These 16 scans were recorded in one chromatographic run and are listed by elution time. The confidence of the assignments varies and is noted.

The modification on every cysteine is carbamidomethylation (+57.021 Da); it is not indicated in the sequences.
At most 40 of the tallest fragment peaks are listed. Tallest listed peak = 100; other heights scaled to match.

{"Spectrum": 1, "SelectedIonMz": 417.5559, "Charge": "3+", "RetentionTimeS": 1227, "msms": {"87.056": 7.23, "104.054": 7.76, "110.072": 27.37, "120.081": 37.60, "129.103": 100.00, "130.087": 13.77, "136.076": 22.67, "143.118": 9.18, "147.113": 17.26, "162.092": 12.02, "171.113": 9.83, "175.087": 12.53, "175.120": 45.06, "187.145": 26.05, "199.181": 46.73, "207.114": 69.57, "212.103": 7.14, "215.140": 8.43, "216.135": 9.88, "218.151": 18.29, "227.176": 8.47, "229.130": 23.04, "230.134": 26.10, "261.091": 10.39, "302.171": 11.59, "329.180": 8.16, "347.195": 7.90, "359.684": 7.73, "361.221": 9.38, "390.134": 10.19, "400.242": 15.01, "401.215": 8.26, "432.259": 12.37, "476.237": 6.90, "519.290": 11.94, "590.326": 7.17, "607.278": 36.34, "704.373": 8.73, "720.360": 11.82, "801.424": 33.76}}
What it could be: not identified

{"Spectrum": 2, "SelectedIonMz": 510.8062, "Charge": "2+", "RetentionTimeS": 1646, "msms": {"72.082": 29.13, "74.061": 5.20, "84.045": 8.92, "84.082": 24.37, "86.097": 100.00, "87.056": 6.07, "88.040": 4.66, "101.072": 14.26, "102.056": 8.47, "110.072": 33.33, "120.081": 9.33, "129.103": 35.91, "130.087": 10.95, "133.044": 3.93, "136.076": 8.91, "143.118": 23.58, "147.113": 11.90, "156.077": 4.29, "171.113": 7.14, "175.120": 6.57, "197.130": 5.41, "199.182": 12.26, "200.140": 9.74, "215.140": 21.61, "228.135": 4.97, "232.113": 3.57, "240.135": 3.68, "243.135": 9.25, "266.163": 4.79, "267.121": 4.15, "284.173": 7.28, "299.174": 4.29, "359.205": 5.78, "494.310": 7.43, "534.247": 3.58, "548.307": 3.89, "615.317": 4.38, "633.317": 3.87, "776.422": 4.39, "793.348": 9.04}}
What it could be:
- AVQLNPLHK at M+1 (75%)
Assigned peaks:
  147.113 y1
  284.173 y2
  494.310 y4
  171.113 b2
  299.174 b3
  129.103 y1-18
  130.087 y1-17
  266.163 y2-18
  143.118 a2
  200.140 int(VQ-28)
  228.135 int(VQ)
  72.082 imm. V
  84.045 imm. Q-17
  84.082 imm. K-17
  86.097 imm. L/I
  87.056 imm. N
  101.072 imm. Q
  110.072 imm. H

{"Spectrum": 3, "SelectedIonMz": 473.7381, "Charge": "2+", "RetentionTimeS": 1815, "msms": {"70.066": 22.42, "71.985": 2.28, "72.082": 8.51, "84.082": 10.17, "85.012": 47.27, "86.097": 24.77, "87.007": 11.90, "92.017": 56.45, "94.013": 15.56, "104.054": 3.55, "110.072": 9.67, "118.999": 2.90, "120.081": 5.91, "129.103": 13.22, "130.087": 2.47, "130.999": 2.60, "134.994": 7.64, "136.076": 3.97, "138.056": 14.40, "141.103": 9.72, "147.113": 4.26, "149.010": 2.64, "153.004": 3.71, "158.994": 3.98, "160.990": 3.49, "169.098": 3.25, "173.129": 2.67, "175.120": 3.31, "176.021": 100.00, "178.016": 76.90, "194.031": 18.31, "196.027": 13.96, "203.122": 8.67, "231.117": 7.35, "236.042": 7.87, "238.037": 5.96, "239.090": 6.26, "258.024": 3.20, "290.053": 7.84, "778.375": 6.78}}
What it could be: no confident match

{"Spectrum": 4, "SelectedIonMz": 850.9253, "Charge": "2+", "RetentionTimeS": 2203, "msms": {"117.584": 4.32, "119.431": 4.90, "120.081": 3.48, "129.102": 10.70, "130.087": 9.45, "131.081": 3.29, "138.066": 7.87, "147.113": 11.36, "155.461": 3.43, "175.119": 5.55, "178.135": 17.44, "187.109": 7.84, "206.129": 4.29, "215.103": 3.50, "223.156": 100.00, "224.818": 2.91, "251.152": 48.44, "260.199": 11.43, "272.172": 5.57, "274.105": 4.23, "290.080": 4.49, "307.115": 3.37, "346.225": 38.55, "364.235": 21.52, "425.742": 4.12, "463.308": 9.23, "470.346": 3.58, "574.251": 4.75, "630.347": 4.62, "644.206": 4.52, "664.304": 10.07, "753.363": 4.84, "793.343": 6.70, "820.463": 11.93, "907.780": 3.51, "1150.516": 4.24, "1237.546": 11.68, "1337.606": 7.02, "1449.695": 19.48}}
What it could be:
- HILVSTQQECEDIK at M+1 (99%)
Assigned peaks:
  147.113 y1
  260.199 y2
  664.304 y5
  793.343 y6
  1150.516 y9
  1237.546 y10
  1449.695 y12
  251.152 b2
  364.235 b3
  463.308 b4
  129.102 y1-18
  130.087 y1-17
  346.225 b3-18
  223.156 a2
  187.109 int(VS)
  290.080 int(EC)

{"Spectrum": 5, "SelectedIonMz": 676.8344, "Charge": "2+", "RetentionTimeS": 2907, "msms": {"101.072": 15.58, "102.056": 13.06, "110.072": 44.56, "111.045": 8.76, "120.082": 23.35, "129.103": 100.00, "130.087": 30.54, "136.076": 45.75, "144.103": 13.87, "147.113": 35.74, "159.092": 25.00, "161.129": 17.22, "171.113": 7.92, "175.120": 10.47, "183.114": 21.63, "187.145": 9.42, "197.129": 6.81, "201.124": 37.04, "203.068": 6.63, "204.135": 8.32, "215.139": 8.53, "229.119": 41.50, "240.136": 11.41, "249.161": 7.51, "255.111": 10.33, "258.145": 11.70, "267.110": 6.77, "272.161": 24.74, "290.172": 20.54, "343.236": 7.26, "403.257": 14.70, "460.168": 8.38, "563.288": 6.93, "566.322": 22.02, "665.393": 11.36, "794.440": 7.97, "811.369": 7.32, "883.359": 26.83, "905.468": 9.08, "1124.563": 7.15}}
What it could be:
- LDSDQEVYIE(+14.02)K (90%)
Assigned peaks:
  147.113 y1
  290.172 y2
  403.257 y3
  566.322 y4
  665.393 y5
  794.440 y6
  1124.563 y9
  229.119 b2
  129.103 y1-18
  130.087 y1-17
  272.161 y2-18
  905.468 y7-17
  201.124 a2
  203.068 int(DS)
  460.168 int(SDQE)
  101.072 imm. Q
  102.056 imm. E
  136.076 imm. Y

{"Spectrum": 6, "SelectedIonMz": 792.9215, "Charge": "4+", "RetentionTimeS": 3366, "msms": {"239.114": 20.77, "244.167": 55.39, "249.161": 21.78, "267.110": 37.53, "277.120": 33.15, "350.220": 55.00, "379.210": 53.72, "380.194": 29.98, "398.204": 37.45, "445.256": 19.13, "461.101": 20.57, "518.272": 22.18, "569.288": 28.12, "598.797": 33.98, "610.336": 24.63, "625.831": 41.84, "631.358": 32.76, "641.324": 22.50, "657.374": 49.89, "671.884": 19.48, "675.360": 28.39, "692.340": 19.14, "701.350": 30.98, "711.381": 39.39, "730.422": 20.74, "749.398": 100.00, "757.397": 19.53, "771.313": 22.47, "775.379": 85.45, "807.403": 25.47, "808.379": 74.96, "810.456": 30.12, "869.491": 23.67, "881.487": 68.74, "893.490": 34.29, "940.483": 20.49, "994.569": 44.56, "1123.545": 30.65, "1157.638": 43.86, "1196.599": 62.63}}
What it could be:
- VIHESSNLRDVVYTPDGKYIAVTHQTPK at M+1 (90%)
Assigned peaks:
  244.167 y2
  610.336 y5
  711.381 y6
  810.456 y7
  881.487 y8
  994.569 y9
  1157.638 y10
  671.884 y12^2
  350.220 b3
  625.831 b11^2
  675.360 b12^2
  380.194 int(IHE)
  398.204 int(PDGK)

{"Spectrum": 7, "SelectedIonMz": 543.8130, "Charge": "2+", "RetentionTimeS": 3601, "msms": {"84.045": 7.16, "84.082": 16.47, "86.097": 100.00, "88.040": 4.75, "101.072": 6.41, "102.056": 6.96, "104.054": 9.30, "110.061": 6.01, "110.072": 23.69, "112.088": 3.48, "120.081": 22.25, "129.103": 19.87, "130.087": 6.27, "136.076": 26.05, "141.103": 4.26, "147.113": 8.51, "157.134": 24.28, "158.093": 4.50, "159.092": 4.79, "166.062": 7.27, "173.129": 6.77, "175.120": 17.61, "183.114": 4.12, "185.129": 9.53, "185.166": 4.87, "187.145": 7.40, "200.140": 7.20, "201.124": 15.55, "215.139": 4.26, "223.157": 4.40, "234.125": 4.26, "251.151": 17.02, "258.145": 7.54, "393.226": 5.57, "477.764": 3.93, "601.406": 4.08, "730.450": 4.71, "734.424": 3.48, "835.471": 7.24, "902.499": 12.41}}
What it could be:
- ALGDE(+14.02)SLIVR (25%)
Assigned peaks:
  175.120 y1
  730.450 y6
  902.499 y8
  185.129 b2
  158.093 y1-17
  157.134 a2
  86.097 imm. L/I
  88.040 imm. D
  112.088 imm. R-17

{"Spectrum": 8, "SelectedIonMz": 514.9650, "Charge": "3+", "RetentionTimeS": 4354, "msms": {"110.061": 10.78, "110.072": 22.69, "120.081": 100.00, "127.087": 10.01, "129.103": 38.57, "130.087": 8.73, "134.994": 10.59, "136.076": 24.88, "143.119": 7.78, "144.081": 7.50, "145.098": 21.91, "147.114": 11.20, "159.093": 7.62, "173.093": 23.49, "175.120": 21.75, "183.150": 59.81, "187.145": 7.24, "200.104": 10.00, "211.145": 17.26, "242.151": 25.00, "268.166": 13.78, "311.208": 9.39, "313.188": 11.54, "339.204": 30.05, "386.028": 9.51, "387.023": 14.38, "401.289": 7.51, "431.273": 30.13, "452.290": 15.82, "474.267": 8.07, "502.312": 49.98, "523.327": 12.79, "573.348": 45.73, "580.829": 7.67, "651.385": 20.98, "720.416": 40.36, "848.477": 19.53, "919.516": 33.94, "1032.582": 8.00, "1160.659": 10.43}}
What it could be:
- ATPLGAIAQFAAGGK(+14.02)R (85%)
Assigned peaks:
  175.120 y1
  431.273 y4
  502.312 y5
  573.348 y6
  720.416 y7
  848.477 y8
  919.516 y9
  1160.659 y12
  580.829 y12^2
  173.093 b2
  145.098 a2
  242.151 a3
  183.150 int(PL-28)
  200.104 int(AQ)
  211.145 int(PL)
  268.166 int(PLG)
  313.188 int(IAQ)
  339.204 int(PLGA)
  452.290 int(PLGAI)
  523.327 int(PLGAIA)
  120.081 imm. F

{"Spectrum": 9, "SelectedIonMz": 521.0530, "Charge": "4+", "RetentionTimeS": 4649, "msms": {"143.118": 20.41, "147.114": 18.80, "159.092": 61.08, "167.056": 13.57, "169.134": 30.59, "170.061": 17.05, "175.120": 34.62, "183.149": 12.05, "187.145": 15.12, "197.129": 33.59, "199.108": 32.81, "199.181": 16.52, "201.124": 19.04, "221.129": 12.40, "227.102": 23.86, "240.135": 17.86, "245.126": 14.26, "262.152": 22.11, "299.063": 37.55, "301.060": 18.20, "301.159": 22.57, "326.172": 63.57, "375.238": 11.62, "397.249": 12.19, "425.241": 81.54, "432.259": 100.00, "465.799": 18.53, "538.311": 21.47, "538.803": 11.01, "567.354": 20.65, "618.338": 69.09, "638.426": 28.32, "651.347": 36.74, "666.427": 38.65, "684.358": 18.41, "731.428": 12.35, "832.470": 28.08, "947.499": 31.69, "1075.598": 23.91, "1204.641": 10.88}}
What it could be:
- KIPVEVIPEKDTLWGLSR at M+1 (99%)
Assigned peaks:
  175.120 y1
  262.152 y2
  375.238 y3
  432.259 y4
  618.338 y5
  731.428 y6
  832.470 y7
  947.499 y8
  1075.598 y9
  1204.641 y10
  651.347 y11^2
  567.354 b5
  666.427 b6
  245.126 y2-17
  301.159 y5-17^2
  638.426 a6
  169.134 int(PV-28)
  197.129 int(PV)
  199.108 int(PE-28)
  201.124 int(LS)
  227.102 int(PE)
  326.172 int(PVE)
  425.241 int(PVEV)
  684.358 int(PEKDTL)
  159.092 imm. W

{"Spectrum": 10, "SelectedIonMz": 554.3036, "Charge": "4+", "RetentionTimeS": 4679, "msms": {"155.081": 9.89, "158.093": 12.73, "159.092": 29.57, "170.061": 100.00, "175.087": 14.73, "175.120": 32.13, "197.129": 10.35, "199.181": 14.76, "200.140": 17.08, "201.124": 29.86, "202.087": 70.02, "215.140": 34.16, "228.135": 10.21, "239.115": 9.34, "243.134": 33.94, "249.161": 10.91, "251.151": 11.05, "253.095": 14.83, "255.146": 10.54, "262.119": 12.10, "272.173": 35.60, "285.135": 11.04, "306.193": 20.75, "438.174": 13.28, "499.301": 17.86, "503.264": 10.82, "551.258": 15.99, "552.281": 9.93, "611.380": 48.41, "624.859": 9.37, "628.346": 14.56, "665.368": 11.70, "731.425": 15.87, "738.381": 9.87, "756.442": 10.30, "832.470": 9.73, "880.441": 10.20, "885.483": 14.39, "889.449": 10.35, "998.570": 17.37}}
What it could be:
- NAHDIPGIFHLIEKENIPR at M+1 (99%)
Assigned peaks:
  175.120 y1
  272.173 y2
  499.301 y4
  628.346 y5
  756.442 y6
  885.483 y7
  998.570 y8
  624.859 y10^2
  438.174 b4
  551.258 b5
  255.146 y2-17
  158.093 a2

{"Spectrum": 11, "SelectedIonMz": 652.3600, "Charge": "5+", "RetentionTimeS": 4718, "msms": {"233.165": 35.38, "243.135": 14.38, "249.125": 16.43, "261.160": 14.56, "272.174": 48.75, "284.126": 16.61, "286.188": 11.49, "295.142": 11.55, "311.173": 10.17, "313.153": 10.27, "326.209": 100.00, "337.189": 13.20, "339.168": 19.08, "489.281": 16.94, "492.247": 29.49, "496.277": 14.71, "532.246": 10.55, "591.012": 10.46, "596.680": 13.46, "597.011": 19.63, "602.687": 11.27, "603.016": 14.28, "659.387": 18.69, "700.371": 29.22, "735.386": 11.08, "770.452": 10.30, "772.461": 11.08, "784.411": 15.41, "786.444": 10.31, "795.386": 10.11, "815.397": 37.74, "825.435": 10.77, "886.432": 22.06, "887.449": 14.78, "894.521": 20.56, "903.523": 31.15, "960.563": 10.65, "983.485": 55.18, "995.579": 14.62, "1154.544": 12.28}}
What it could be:
- GKTDVIRPVKPNTIAQSIAIGNPADGFYSVK at M+1 (55%)
- GKTDVIRPVKPNTIAQSIAIGN(+0.98)PADGFYSVK (20%)
- GKTDVIRPVKPN(+0.98)TIAQSIAIGNPADGFYSVK (10%)
Assigned peaks, assuming the first:
  496.277 y4
  700.371 y6
  815.397 y7
  886.432 y8
  983.485 y9
  492.247 y9^2
  1154.544 y11
  770.452 b7
  903.523 b17^2
  602.687 b17^3
  995.579 b19^2
  894.521 b17-18^2
  284.126 int(PAD)
  295.142 int(PNT-18)
  313.153 int(PNT)
  603.016 b17^3 isotope

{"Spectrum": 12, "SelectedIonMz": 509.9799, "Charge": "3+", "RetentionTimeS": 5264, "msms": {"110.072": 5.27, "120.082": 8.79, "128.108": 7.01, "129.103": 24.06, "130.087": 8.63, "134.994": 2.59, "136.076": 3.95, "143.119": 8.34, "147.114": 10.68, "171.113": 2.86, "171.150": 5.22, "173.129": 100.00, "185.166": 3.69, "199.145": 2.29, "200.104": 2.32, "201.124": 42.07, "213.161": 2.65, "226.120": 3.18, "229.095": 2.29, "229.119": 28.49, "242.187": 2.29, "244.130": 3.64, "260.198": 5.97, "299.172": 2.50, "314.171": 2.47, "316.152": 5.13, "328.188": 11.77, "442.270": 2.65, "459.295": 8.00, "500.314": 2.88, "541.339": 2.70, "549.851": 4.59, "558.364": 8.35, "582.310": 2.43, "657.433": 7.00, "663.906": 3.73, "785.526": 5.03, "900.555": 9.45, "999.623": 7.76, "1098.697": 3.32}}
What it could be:
- SIDIVVDKVVAQLK at M+1 (99%)
Assigned peaks:
  147.114 y1
  260.198 y2
  459.295 y4
  558.364 y5
  657.433 y6
  785.526 y7
  900.555 y8
  999.623 y9
  500.314 y9^2
  1098.697 y10
  549.851 y10^2
  663.906 y12^2
  201.124 b2
  316.152 b3
  129.103 y1-18
  130.087 y1-17
  242.187 y2-18
  442.270 y4-17
  541.339 y5-17
  173.129 a2
  143.119 int(VA-28)
  171.113 int(VA)
  171.150 int(VV-28)
  185.166 int(IV-28)
  199.145 int(VV)
  200.104 int(AQ)
  213.161 int(IV)
  229.119 int(ID)
  244.130 int(DK)
  299.172 int(VAQ)
  314.171 int(VVD)
  328.188 int(DIV)

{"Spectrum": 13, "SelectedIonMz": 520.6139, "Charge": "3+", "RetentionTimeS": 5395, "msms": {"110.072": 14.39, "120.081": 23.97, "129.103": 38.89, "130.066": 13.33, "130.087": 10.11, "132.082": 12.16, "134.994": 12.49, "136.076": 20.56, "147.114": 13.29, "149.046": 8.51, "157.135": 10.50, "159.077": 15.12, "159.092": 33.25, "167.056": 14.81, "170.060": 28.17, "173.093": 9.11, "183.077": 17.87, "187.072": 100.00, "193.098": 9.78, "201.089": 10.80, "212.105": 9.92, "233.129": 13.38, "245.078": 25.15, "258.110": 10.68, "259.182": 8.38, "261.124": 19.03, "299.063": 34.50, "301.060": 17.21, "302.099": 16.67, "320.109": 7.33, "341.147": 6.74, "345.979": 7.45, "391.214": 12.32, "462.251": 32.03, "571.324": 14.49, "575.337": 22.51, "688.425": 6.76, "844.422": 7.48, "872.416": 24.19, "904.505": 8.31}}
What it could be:
- GRDEITAEILAMAR(+14.02) (40%)
Assigned peaks:
  391.214 y3
  462.251 y4
  575.337 y5
  688.425 y6
  872.416 b8
  844.422 a8

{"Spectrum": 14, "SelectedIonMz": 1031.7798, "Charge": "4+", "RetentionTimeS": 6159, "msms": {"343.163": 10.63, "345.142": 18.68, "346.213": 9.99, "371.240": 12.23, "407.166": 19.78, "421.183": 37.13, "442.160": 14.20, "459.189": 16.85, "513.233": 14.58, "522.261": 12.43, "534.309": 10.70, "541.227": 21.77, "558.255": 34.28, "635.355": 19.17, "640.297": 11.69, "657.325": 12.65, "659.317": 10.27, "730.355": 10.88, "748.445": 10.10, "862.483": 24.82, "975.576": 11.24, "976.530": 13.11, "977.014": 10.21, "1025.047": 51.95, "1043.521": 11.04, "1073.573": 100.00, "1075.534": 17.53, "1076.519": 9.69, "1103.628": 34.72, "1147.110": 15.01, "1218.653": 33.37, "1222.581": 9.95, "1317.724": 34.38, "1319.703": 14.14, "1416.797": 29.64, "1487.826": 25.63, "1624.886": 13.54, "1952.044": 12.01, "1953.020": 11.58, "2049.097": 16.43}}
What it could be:
- TNENVVVFLEKVDNNDFPPPTEHAVVDQLNLTYVPR at M+1 (85%)
- TNENVVVFLEKVDN(+0.98)NDFPPPTEHAVVDQLNLTYVPR (10%)
- TNENVVVFLEKVDNN(+0.98)DFPPPTEHAVVDQLNLTYVPR (5%)
Either deamidation, or the instrument picked a heavier isotope.
Assigned peaks, assuming the first:
  371.240 y3
  534.309 y4
  635.355 y5
  748.445 y6
  862.483 y7
  975.576 y8
  1103.628 y9
  1218.653 y10
  1317.724 y11
  1416.797 y12
  1487.826 y13
  1624.886 y14
  1952.044 y17
  976.530 y17^2
  2049.097 y18
  1025.047 y18^2
  1073.573 y19^2
  1147.110 y20^2
  345.142 b3
  459.189 b4
  558.255 b5
  657.325 b6
  442.160 b4-17
  541.227 b5-17
  640.297 b6-17
  343.163 int(ENV)
  346.213 int(VVF)
  522.261 int(PPPTE)
  659.317 int(PPPTEH)

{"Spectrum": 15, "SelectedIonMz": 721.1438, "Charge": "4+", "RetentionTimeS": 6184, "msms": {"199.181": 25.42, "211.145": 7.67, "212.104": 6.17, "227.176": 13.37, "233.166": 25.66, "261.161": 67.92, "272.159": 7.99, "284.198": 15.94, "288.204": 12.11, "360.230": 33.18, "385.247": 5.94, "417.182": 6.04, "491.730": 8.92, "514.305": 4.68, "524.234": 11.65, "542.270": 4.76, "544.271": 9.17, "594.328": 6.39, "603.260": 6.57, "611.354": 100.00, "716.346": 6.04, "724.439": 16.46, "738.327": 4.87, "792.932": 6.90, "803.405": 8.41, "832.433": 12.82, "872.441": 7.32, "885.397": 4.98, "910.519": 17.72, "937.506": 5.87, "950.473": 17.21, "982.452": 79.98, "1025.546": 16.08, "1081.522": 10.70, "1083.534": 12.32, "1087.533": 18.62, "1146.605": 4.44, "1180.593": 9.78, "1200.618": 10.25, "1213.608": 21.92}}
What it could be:
- LGEESKLDPNIVSALLLHFNEINSAR at M+2 (90%)
Assigned peaks:
  803.405 y7
  950.473 y8
  1087.533 y9
  544.271 y9^2
  1200.618 y10
  792.932 y14^2
  872.441 b8
  1083.534 b10
  542.270 b10^2
  272.159 a3

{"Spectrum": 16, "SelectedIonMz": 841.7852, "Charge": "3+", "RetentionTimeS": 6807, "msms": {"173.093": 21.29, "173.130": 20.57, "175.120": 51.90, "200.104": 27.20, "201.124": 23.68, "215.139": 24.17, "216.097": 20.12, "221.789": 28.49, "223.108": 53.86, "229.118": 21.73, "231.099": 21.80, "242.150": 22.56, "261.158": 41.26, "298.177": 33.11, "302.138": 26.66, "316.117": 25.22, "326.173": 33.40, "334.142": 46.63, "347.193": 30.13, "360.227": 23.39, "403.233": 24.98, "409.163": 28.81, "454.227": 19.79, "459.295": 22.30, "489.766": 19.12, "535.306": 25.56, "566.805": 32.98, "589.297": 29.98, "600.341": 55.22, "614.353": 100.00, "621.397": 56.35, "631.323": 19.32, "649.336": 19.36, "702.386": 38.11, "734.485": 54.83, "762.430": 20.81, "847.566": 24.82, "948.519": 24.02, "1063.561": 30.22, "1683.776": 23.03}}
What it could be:
- SYTVPDLLSILGSIDFVLADIDR at M+1 (90%)
Assigned peaks:
  175.120 y1
  403.233 y3
  589.297 y5
  702.386 y6
  948.519 y8
  1063.561 y9
  334.142 b3-18
  223.108 a2
  298.177 int(TVP)
  326.173 int(PDL)

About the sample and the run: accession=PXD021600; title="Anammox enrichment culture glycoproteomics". The study's record names Candidatus Kuenenia stuttgartensis and Candidatus Brocadia sapporoensis. Conditions of this sample: material: enrichment culture biomass. Enzyme: trypsin. Spectra were recorded on Q Exactive using HCD fragmentation.